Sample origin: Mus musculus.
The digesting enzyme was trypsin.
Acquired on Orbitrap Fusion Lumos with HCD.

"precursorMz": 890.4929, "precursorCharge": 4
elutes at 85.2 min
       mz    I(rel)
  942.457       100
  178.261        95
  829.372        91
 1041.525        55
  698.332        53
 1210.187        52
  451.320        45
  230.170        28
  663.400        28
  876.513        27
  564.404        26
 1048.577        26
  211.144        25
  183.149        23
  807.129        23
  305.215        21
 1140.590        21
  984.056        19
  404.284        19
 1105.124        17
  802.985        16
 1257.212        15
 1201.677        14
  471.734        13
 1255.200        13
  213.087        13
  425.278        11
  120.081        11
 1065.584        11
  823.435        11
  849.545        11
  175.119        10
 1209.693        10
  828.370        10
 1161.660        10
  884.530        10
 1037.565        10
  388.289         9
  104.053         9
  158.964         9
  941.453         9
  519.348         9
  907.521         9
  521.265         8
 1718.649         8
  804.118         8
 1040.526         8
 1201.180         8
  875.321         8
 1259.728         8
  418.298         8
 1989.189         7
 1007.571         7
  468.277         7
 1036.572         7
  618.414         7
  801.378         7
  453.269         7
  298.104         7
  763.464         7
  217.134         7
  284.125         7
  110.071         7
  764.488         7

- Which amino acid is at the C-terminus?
  Arginine (R)

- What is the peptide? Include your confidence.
  [TMTpro]-YDDMLVVPIIENTPEEK[TMTpro]DLK[TMTpro]ER, 0.99

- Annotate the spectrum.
  104.053 (immonium M), 175.119 (y1), 183.149 (int(PI-CO)), 211.144 (int(PI)), 305.215 (intact tag), 425.278 (y4^2), 453.269 (int(PIIE)), 468.277 (b1), 698.332 (b3), 763.464 (y7^2), 801.378 (a4), 807.129 (y15^3), 829.372 (b4), 849.545 (y4), 876.513 (y9^2), 942.457 (b5), 984.056 (y11^2), 1041.525 (b6), 1048.577 (y12^2), 1105.124 (y13^2), 1140.590 (b7), 1161.660 (y14^2), 1201.180 (y15-H2O^2), 1201.677 (y15-NH3^2), 1210.187 (y15^2), 1259.728 (y16^2)

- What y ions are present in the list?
  y1, y4, y7, y9, y11, y12, y13, y14, y15 and y16.